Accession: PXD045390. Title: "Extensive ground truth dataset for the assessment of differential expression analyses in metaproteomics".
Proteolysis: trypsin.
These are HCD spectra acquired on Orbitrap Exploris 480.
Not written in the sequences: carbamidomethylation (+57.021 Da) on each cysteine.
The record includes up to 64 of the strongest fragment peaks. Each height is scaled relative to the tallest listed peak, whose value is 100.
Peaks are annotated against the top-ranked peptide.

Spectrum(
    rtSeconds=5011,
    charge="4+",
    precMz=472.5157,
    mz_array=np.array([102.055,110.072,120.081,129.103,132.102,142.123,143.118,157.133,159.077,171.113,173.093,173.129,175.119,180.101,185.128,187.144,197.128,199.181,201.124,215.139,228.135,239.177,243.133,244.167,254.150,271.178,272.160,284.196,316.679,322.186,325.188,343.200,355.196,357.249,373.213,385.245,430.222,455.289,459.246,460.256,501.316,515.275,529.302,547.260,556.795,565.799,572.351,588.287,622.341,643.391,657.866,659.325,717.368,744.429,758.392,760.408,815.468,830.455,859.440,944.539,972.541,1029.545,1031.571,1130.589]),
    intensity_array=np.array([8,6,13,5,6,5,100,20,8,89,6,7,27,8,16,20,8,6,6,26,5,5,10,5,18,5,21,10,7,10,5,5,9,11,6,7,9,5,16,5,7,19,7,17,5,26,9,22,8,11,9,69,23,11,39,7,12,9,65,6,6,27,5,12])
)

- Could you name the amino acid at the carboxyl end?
  Lysine, K.

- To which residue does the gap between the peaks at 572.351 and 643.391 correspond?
  The two peaks differ by 71.040; this matches alanine (A), residue mass 71.037.

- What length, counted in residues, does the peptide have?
  18 residues in total.

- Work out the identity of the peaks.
  - y2, 244.167
- y4, 501.316
- y5, 572.351
- y6, 643.391
- y6³⁺, 215.139
- y7, 744.429
- y8, 815.468
- y10²⁺, 529.302
- b5, 547.260
- b7, 717.368
- b8, 830.455
- y1-H2O, 129.103
- imm E, 102.055
- imm F, 120.081

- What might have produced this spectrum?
  1) FRN[+0.9840]GALGIIEATAATRPK, 95%

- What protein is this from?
  Oxidoreductase (RL0824, Q1ML35, Rhizobium johnstonii), residues 226 to 243; the same sequence is also encoded elsewhere (other genes: 2).

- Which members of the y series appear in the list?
  y2, y4, y5, y6, y7, y8 and y10.

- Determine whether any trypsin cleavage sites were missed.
  1 missed: after R2.